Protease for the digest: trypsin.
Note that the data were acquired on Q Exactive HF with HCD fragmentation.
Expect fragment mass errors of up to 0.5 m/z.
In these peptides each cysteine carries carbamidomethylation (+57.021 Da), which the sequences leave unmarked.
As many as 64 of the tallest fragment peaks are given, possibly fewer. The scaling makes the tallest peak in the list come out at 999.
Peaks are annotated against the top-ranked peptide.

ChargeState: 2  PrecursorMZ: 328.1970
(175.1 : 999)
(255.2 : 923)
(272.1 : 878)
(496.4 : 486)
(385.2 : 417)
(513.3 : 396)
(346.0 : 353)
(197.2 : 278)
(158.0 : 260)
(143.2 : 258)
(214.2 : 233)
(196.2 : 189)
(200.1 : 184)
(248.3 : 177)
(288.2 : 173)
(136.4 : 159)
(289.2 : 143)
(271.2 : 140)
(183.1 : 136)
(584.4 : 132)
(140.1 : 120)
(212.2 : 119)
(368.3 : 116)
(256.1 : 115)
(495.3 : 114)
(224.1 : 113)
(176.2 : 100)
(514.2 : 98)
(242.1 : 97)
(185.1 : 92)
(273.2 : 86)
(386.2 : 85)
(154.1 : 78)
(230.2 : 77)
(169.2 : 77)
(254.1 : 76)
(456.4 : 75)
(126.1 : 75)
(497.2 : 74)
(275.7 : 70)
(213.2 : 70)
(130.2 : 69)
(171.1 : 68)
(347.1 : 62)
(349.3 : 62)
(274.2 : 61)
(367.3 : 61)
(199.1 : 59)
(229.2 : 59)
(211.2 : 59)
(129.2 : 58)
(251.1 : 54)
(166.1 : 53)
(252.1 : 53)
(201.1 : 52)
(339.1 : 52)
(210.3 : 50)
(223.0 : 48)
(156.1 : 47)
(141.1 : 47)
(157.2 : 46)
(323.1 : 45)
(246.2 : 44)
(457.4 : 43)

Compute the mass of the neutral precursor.
The value is 654.379 Da, the product of (m/z − 1.00728) and 2.

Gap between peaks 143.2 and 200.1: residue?
The match is glycine (G): gap 56.9, residue mass 57.0.

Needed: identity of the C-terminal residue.
Arginine [R].

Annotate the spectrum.
mz,ion
175.1,y1
288.2,y2
385.2,y3
513.3,y5
584.4,y6
143.2,b2
200.1,b3
367.3,y3-H2O
271.2,b4 or y2-NH3
368.3,b5 or y3-NH3
386.2,y3 isotope
514.2,y5 isotope

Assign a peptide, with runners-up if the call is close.
#1 AAGAPLR, 0.99

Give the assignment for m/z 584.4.
m/z 584.4 = y6; the last 6 residues (AGAPLR), charge 1+.

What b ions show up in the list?
b2 and b3.

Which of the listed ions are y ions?
y1, y2, y3, y5 and y6.

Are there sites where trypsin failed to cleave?
It has none.